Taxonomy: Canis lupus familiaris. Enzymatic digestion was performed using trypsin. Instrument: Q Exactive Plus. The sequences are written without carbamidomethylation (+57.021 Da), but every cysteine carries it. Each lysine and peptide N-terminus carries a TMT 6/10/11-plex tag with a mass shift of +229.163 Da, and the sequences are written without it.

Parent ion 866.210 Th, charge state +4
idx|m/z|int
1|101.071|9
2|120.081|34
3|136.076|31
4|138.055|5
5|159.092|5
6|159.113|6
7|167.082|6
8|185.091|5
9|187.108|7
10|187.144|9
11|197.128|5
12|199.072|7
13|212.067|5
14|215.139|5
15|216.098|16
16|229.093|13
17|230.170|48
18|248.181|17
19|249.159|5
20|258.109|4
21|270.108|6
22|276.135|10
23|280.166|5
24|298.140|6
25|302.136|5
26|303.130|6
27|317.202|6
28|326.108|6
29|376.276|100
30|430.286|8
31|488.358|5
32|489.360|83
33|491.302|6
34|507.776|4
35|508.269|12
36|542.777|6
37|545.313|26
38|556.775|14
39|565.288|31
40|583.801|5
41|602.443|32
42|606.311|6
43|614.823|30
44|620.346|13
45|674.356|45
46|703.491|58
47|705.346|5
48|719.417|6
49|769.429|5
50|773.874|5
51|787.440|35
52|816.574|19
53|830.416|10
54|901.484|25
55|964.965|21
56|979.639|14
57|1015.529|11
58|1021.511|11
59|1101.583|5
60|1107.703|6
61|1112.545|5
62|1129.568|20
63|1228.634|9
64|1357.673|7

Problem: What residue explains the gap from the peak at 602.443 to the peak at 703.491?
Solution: The spacing of 101.048 matches threonine (T), whose residue mass is 101.048.

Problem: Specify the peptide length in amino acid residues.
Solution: 27 residues.

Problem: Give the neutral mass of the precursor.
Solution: 3460.811 Da; that is (m/z − 1.00728) times 4.

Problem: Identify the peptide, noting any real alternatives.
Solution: SIDELNNNVESVSQSSSSTFQYITLLK (99%)

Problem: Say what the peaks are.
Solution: y1+ = 376.28; y2+ = 489.36; y4+ = 703.49; tag ion = 230.17; b4+ = 674.36; b5+ = 787.44; imm(F) = 120.08; y3+ = 602.44; imm(Y) = 136.08; b3+ = 545.31; b6+ = 901.48; b8+ = 1129.57; y5+ = 816.57; internal SQ = 216.10; y6+ = 979.64; internal NN = 229.09; b7+ = 1015.53; internal FQ = 276.14; internal IT-CO = 187.14; imm(Q) = 101.07; b9+ = 1228.63; b2+ = 430.29; b10+ = 1357.67; internal SV = 187.11; internal SQS = 303.13; y7+ = 1107.70; b1+ = 317.20; internal SV-CO = 159.11; internal IT-H2O = 197.13; b8-NH3+ = 1112.55; internal IT = 215.14; b5-H2O+ = 769.43

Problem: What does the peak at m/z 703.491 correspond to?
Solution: mz=703.491; ion=y4+; description=the last 4 residues (TLLK), charge 1+

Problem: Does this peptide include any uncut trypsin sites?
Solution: No, none.

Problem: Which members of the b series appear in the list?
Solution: b1, b2, b3, b4, b5, b6, b7, b8, b9 and b10.